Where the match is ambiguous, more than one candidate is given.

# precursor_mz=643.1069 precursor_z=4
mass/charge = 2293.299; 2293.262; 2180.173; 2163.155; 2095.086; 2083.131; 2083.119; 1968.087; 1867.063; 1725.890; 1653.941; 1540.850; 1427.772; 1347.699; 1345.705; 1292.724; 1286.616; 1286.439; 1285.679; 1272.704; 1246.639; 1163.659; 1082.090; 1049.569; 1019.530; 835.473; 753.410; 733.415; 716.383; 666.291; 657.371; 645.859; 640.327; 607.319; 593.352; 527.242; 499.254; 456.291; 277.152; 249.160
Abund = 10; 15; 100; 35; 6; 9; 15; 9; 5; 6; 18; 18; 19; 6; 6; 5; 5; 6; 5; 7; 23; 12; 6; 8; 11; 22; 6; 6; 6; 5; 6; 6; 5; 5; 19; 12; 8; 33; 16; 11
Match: YLLPDTNVLLHQIDVLEHPAIR
Estimated probability: 0.99
PTMs: none; Chemical formula: C118H189N31O33; Calculated monoisotopic mass: 2568.4064 Da; Backbone bonds with an ion: 13 of 21; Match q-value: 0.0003; Protein: Exosome complex exonuclease RRP44 (Dis3, Q9CSH3); Species: Mus musculus; Precursor neutral mass: 2568.398 Da; Termini: one end was not made by the enzyme; Stretches of unproven order: Y1-L2, N7-V8, Q12-I13, D14-V15, L16-E17, P19-R22
Marked peaks: 249.160 a(2) | 277.152 b(2) | 456.291 y(4) | 527.242 internal PDTNV | 593.352 y(5) | 640.327 internal PDTNVL | 645.859 y(11) 2+ | 835.473 y(7) | 1049.569 y(9) | 1082.090 y(19)-NH3 2+ | 1272.704 y(11)-H2O | 1427.772 y(12) | 1540.850 y(13) | 1653.941 y(14) | 1867.063 y(16) | 1968.087 y(17) | 2083.131 y(18) | 2163.155 y(19)-NH3 | 2180.173 y(19) | 2293.262 y(20)

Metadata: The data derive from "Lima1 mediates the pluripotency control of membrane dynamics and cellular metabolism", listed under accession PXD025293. Species sampled: Mus musculus. Protein digestion was performed with trypsin. The instrument was timsTOF Pro. These are deconvoluted peaks, so an ion of higher charge, the precursor included, can appear at its 1+ m/z.